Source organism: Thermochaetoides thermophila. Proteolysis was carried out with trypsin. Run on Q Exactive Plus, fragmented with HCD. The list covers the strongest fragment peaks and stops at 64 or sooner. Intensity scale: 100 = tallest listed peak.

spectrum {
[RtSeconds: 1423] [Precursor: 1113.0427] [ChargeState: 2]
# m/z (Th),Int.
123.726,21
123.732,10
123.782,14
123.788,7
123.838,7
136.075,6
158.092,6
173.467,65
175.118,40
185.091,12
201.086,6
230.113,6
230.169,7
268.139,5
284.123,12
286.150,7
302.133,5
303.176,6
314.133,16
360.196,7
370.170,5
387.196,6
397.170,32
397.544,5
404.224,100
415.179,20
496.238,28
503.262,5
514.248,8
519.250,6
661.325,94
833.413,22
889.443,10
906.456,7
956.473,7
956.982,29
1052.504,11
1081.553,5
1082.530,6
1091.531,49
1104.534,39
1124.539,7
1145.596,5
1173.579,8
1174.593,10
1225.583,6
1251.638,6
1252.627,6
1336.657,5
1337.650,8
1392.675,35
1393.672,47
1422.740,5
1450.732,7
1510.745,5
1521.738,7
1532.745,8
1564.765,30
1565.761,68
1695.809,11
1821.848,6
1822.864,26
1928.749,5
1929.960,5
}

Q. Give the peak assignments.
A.
ion	m/z
y1	175.118
y2	303.176
y3	404.224
y4	519.250
y6	661.325
y8	889.443
y9	1052.504
y13	1392.675
y17^2	956.473
b2	185.091
b3	314.133
b4	415.179
b5	514.248
b7	833.413
b11	1173.579
b12	1336.657
b14	1564.765
b17	1821.848
y1-17	158.092
y2-17	286.150
y3-17	387.196
b4-18	397.170
b5-18	496.238
a11	1145.596
parent-17^2	1104.534
int. AE	201.086
int. TQ	230.113
int. AET-18	284.123
int. AET	302.133
immonium Y	136.075
b12+i	1337.650
y13+i	1393.672

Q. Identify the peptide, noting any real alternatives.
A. [+42.0106]-AAETVYRPATAYIDAADTQR
Match probability: 99%
Other candidates: none found

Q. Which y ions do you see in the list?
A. y1, y2, y3, y4, y6, y8, y9, y13 and y17.

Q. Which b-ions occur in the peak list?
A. b2, b3, b4, b5, b7, b11, b12, b14 and b17.

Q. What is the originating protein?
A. Pyrimidine-specific carbamoyl phosphate synthase-aspartate carbamoyl transferase (CTHT_0032600, G0S583, Chaetomium thermophilum), residues 2 to 21.